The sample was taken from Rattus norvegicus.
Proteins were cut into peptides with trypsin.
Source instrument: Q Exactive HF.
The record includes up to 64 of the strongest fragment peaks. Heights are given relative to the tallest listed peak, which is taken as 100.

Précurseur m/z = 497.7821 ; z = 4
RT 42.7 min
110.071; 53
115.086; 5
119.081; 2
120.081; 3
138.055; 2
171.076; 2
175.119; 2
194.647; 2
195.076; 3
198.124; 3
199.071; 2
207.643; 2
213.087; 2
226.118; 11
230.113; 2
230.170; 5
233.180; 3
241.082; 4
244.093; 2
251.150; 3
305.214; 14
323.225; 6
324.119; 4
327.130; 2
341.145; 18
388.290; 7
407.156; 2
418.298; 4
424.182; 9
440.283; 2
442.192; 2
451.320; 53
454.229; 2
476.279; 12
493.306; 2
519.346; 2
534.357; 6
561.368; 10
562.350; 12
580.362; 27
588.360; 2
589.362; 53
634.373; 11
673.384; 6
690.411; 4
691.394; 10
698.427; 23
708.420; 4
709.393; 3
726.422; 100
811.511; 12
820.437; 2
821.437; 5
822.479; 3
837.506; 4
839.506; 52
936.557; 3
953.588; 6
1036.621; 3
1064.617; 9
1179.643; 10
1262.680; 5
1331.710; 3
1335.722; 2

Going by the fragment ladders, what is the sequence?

Precursor at m/z 497.7821 and 4+, hence neutral mass 1987.099 Da.

y series, reading in from the C-terminus, initial value water plus a proton (19.018):
y1 451.320: +432.302 = K(+304.21)
y2 580.362: +129.042 = E
y3 708.420: +128.058 = Q
y? 1262.680: +554.260 = residues not identified by this step
End of the y ladder to MH+: 725.43 = residues not identified by this step

Starting from a proton (1.007), the b series reads from the N-terminus:
b2 476.279: +475.272 = maybe G + N, after taking off the terminal +304.21; order not shown
b3 589.362: +113.083 = L/I
b4 726.422: +137.060 = H
b5 839.506: +113.084 = L/I
b6 936.557: +97.051 = P
b7 1064.617: +128.060 = Q
b8 1179.643: +115.026 = D

Given the precursor mass, the b ion at 1179.643 and the y ion at 708.420 break bonds that are 101.05 apart: T

From these steps alone: <gap 475.272>LHLPQDTQEK(tmtpro). I and L are not distinguished.

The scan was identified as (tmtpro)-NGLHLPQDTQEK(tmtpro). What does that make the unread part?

- (tmtpro)-NG: calculated 475.272, observed 475.272
Peptide mass: 1987.098 Da (calculated).

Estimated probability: 0.99
Peaks accounted for:
451.320 → y1
580.362 → y2
708.420 → y3
1262.680 → y8
476.279 → b2
589.362 → b3
726.422 → b4
839.506 → b5
936.557 → b6
1064.617 → b7
1179.643 → b8
562.350 → y2-H2O
690.411 → y3-H2O
691.394 → y3-NH3
709.393 → b4-NH3
822.479 → b5-NH3
561.368 → a3
698.427 → a4
811.511 → a5
1036.621 → a7
198.124 → int PQ-CO
226.118 → int PQ
230.113 → int TQ
244.093 → int QD
251.150 → int LH
341.145 → int PQD
442.192 → int PQDT
454.229 → int LPQD
110.071 → H immonium
305.214 → intact tag